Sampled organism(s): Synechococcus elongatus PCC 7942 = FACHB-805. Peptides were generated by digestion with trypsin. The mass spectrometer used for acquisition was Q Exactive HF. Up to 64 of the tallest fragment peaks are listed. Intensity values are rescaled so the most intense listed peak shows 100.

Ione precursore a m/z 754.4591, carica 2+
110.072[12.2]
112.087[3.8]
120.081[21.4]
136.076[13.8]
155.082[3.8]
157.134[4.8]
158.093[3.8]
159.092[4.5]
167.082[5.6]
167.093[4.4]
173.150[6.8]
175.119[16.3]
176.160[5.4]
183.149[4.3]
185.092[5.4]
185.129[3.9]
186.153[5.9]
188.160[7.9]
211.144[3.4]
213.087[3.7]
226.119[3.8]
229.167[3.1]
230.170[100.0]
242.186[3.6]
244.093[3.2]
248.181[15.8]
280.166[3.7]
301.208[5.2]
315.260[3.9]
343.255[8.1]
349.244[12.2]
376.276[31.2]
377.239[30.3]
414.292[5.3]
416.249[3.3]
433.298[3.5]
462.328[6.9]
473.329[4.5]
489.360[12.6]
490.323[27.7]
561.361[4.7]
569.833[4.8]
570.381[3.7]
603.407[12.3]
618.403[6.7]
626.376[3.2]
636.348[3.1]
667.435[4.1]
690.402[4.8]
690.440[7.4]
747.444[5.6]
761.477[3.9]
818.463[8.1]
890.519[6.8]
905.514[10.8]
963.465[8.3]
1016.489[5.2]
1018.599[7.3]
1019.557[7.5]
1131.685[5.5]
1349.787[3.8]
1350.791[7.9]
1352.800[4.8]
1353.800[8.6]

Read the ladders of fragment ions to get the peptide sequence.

The precursor ion (m/z 754.4591, charge 2+) has a neutral mass of 1506.904 Da.

y series (read from the C-terminus; start 19.018, water plus a proton):
y1 376.276: +357.258 = K(+229.16)
y2 489.360: +113.084 = L/I
y3 618.403: +129.043 = E
y4 747.444: +129.041 = E
y6 905.514: +158.070 = maybe A + S, or G + T; order not shown
y7 1018.599: +113.085 = L/I
y8 1131.685: +113.086 = L/I
Step from the last y ion to MH+: 376.23 = F with the terminal +229.16

b series, reading in from the N-terminus, initial value a proton (1.007):
b1 377.239: +376.232 = F with the terminal +229.16
b2 490.323: +113.084 = L/I
b3 603.407: +113.084 = L/I
b4 690.440: +87.033 = S
b5 761.477: +71.037 = A
b6 890.519: +129.042 = E
b7 1019.557: +129.038 = E
Subtract the last b ion from the whole peptide (MH+, less water): 470.34 = maybe K(+229.16) + L/I; order not shown

matched_peptide = (tmt)-FLLSAEELK(tmt); calculated_mass = 1506.906 Da. The steps do not tell L from I, so the letters chosen there are not shown by the ladders.

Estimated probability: 99%
Fragment assignments: 376.276 [y1], 489.360 [y2], 618.403 [y3], 747.444 [y4], 905.514 [y6], 1018.599 [y7], 1131.685 [y8], 377.239 [b1], 490.323 [b2], 603.407 [b3], 690.440 [b4], 761.477 [b5], 890.519 [b6], 1019.557 [b7], 349.244 [a1], 462.328 [a2], 120.081 [imm(F)], 230.170 [intact tag]